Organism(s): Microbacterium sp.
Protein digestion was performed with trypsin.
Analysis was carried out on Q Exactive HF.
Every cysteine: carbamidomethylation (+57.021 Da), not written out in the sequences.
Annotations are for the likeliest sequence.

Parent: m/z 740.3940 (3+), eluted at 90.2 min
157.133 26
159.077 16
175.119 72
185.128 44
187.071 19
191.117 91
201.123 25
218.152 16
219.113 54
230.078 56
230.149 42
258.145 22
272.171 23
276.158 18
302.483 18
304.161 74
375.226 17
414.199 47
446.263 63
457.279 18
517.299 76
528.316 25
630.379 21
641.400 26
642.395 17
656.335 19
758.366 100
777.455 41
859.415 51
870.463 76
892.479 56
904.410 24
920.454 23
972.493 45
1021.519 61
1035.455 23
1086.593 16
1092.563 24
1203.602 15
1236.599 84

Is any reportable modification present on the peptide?
No modification to report.

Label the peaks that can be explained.
276.158 (y2), 375.226 (y3), 446.263 (y4), 517.299 (y5), 630.379 (y6), 777.455 (y7), 892.479 (y8), 1021.519 (y9), 1092.563 (y10), 1236.599 (y12), 230.149 (b2), 457.279 (b4), 528.316 (b5), 641.400 (b6), 870.463 (b8), 258.145 (y2-H2O), 157.133 (int. AI-CO), 159.077 (int. SA), 185.128 (int. AI), 230.078 (int. ND), 414.199 (int. AIND)

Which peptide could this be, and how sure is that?
TKQVAINDIGSAEDFLAAVEK - 0.99

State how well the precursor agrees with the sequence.
We calculate m/z 740.3900, so the error is +5.4 ppm.

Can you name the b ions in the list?
b2, b4, b5, b6 and b8.